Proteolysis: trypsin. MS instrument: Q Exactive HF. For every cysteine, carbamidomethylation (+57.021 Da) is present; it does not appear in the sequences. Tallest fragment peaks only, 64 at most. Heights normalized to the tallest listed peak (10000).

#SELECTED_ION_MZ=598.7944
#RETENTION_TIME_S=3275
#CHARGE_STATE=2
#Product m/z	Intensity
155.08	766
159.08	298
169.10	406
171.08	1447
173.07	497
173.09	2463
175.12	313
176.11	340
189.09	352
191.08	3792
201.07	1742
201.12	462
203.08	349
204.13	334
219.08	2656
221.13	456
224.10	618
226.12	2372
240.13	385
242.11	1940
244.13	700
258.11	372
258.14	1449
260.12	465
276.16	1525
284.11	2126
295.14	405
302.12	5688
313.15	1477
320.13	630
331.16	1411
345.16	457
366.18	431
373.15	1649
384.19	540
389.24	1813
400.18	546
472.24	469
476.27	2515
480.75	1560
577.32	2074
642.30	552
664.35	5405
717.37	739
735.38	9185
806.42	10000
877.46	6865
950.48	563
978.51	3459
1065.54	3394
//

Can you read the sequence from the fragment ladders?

A neutral mass of 1195.574 Da follows from the precursor at m/z 598.7944 with charge 2+.

In the y series, reading runs from the C-terminus and begins at water plus a proton (19.018):
y2 276.16: +257.14 = a gap consistent with E + K, or R + T
y3 389.24: +113.08 = L/I
y4 476.27: +87.03 = S
y5 577.32: +101.05 = T
y6 664.35: +87.03 = S
y7 735.38: +71.03 = A
y8 806.42: +71.04 = A
y9 877.46: +71.04 = A
y10 978.51: +101.05 = T
Spacing between the final y ion and MH+: 218.07 = a gap consistent with A + M(+15.99), or M + S

b series, reading in from the N-terminus, initial value a proton (1.007):
b2 219.08: +218.07 = a gap consistent with A + M(+15.99), or M + S
b3 320.13: +101.05 = T

From these steps alone: [218.07]TAAASTSL[257.14]. Any L could be I.

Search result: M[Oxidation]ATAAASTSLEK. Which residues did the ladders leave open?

- M[Oxidation]A: calculated 218.073, observed 218.07
- EK: calculated 257.138, observed 257.14
Calculated mass 1195.575 Da; observed 1195.574 Da.

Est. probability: 0.99
Interpreted peaks:
155.08	b2-CH4SO
159.08	AS internal
171.08	ST-H2O internal
173.09	AT internal
189.09	ST internal
191.08	a2
201.07	b2-H2O
201.12	SL internal
219.08	b2
226.12	ATA-H2O internal
242.11	AST-H2O internal
244.13	ATA internal
258.14	y2-H2O
260.12	AST internal
276.16	y2
302.12	b3-H2O
320.13	b3
331.16	AAST internal
373.15	b4-H2O
389.24	y3
476.27	y4
480.75	y10-H2O 2+
577.32	y5
664.35	y6
717.37	y7-H2O
735.38	y7
806.42	y8
877.46	y9
978.51	y10